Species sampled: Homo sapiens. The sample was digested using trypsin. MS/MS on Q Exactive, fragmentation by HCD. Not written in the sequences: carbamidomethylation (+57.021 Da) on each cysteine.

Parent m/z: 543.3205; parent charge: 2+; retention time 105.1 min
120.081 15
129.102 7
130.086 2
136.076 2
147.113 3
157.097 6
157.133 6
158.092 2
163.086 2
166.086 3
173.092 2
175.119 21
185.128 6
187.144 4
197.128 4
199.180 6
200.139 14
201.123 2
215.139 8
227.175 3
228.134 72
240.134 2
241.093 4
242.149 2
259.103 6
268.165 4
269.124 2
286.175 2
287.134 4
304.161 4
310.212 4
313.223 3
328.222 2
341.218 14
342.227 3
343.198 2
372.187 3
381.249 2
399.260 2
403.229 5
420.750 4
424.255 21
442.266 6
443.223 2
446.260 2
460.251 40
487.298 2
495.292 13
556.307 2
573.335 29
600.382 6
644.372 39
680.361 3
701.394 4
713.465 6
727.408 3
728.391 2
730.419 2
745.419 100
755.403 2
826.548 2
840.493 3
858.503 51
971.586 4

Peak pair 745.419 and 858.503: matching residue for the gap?
The difference is 113.084, which corresponds to leucine or isoleucine (L/I), residue mass 113.084.

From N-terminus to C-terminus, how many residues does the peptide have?
10 residues long.

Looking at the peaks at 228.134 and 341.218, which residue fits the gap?
The distance between the peaks is 113.084, which fits the residue mass of leucine or isoleucine (L/I), 113.084.

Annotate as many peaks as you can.
y1: 175.119
y2: 304.161
y3: 403.229
y4: 460.251
y5: 573.335
y6: 644.372
y7: 745.419
y8: 858.503
y9: 971.586
b2: 228.134
b3: 341.218
b4: 442.266
y1-17: 158.092
y2-17: 287.134
y4-17: 443.223
y5-17: 556.307
y7-18: 727.408
y7-17: 728.391
y8-18: 840.493
y8-18^2: 420.750
b4-18: 424.255
b5-18: 495.292
a2: 200.139
a3: 313.223
int GV-28: 129.102
int GV: 157.097
int AL-28: 157.133
int TA: 173.092
int AL: 185.128
int IT-28: 187.144
int IT-18: 197.128
int II-28: 199.180
int IT: 215.139
int II: 227.175
int ALG: 242.149
int ITA-18: 268.165
int ITA: 286.175
int IIT-18: 310.212
int IIT: 328.222
int TALG: 343.198
int IITA: 399.260

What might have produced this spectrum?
{"(carb)-AIITALGVER": "90%"}

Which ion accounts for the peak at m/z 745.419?
m/z 745.419 is identified as y7, representing the last 7 residues (TALGVER), charge 1+.